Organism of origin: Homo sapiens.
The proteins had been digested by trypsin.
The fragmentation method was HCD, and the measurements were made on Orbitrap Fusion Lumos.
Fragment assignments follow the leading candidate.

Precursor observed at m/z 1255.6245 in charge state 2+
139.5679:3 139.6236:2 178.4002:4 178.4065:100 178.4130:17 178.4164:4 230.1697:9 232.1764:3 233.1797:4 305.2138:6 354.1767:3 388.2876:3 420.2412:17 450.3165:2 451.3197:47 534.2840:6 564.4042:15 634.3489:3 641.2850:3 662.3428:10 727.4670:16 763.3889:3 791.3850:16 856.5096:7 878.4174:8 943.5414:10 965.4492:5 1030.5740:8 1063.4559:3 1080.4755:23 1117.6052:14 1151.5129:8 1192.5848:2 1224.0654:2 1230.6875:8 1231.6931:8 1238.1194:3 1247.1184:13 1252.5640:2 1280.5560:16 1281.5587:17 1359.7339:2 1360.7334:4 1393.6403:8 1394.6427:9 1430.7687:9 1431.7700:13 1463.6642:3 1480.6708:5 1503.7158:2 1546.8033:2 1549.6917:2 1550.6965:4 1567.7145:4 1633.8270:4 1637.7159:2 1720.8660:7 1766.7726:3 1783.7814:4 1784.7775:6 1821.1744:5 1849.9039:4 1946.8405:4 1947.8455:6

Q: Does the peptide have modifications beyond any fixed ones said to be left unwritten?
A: Yes. Mods: a TMTpro tag on the N-terminus and a TMTpro tag on K17.

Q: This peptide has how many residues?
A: The peptide has 17 residues.

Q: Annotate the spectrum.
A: 451.32 (y(1)) | 564.40 (y(2)) | 727.47 (y(3)) | 856.51 (y(4)) | 943.54 (y(5)) | 1030.57 (y(6)) | 1117.61 (y(7)) | 1230.69 (y(8)) | 1359.73 (y(9)) | 1430.77 (y(10)) | 420.24 (b(1)) | 534.28 (b(2)) | 662.34 (b(3)) | 791.39 (b(4)) | 878.42 (b(5)) | 965.45 (b(6)) | 1080.48 (b(7)) | 1151.51 (b(8)) | 1280.56 (b(9)) | 1393.64 (b(10)) | 1480.67 (b(11)) | 1567.71 (b(12)) | 1783.78 (b(14)) | 1946.84 (b(15)) | 1063.46 (b(7)-17) | 1549.69 (b(12)-18) | 1637.72 (b(13)-17) | 634.35 (a(3)) | 763.39 (a(4)) | 1252.56 (a(9)) | 1247.12 (prec-17(2+)) | 305.21 (cleaved tag) | 1231.69 (y(8) 13C) | 1281.56 (b(9) 13C) | 1394.64 (b(10) 13C) | 1431.77 (y(10) 13C) | 1784.78 (b(14) 13C) | 1947.85 (b(15) 13C)

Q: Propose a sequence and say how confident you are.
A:
* [TMTpro]-DNQESSDAELSSSEYIK[TMTpro] [0.99]